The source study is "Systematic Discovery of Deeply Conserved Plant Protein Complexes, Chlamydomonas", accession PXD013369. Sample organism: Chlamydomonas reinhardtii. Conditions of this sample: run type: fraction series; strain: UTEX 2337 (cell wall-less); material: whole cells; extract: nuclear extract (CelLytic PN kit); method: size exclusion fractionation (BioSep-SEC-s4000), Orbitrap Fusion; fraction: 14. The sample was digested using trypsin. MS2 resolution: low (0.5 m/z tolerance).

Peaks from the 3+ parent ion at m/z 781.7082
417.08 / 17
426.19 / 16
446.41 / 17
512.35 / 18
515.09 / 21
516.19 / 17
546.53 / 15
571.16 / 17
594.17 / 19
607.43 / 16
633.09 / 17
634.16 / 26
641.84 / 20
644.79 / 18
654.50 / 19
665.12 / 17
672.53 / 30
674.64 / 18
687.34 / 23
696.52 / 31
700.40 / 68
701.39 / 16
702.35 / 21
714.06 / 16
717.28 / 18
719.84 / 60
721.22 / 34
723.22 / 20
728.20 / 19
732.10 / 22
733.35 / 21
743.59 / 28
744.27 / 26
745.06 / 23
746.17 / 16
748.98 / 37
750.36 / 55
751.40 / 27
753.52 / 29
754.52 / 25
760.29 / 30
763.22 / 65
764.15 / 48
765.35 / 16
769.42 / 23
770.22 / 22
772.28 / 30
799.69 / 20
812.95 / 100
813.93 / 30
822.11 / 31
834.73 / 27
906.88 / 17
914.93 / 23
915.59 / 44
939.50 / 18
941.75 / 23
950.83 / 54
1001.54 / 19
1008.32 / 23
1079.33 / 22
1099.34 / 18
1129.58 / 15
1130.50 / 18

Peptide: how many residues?
A total of 25 residues.

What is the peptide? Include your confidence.
DAAADAGEAKDDKDAAKPADGAAAK
Chance of being right: 99%
Alternatives: nothing close

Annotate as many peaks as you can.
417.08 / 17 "y5+"
426.19 / 16 "b5-H2O+"
446.41 / 17 "?"
512.35 / 18 "?"
515.09 / 21 "b6+"
516.19 / 17 "?"
546.53 / 15 "?"
571.16 / 17 "?"
594.17 / 19 "?"
607.43 / 16 "y13++"
633.09 / 17 "?"
634.16 / 26 "?"
641.84 / 20 "?"
644.79 / 18 "?"
654.50 / 19 "?"
665.12 / 17 "y14++"
672.53 / 30 "?"
674.64 / 18 "?"
687.34 / 23 "b14++"
696.52 / 31 "?"
700.40 / 68 "y8+"
701.39 / 16 "?"
702.35 / 21 "?"
714.06 / 16 "?"
717.28 / 18 "?"
719.84 / 60 "y23+++"
721.22 / 34 "?"
723.22 / 20 "?"
728.20 / 19 "?"
732.10 / 22 "?"
733.35 / 21 "?"
743.59 / 28 "?"
744.27 / 26 "?"
745.06 / 23 "?"
746.17 / 16 "?"
748.98 / 37 "?"
750.36 / 55 "?"
751.40 / 27 "?"
753.52 / 29 "?"
754.52 / 25 "?"
760.29 / 30 "?"
763.22 / 65 "?"
764.15 / 48 "?"
765.35 / 16 "?"
769.42 / 23 "?"
770.22 / 22 "?"
772.28 / 30 "b9+"
799.69 / 20 "?"
812.95 / 100 "?"
813.93 / 30 "?"
822.11 / 31 "y17++"
834.73 / 27 "?"
906.88 / 17 "?"
914.93 / 23 "y19++"
915.59 / 44 "?"
939.50 / 18 "?"
941.75 / 23 "?"
950.83 / 54 "y20++"
1001.54 / 19 "?"
1008.32 / 23 "y21++"
1079.33 / 22 "y23++"
1099.34 / 18 "b24++"
1129.58 / 15 "?"
1130.50 / 18 "b12+"

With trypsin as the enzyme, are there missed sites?
No cut occurred after K10 and K13, so the count is 2.

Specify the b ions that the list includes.
b6, b9, b12, b14 and b24.

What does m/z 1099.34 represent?
The ion observed at m/z 1099.34 is b24++. It represents the first 24 residues (DAAADAGEAKDDKDAAKPADGAAA), charge 2+.

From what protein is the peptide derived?
Non-specific serine/threonine protein kinase (CHLRE_02g088750v5, A0A2K3E138), residues 1670 to 1694.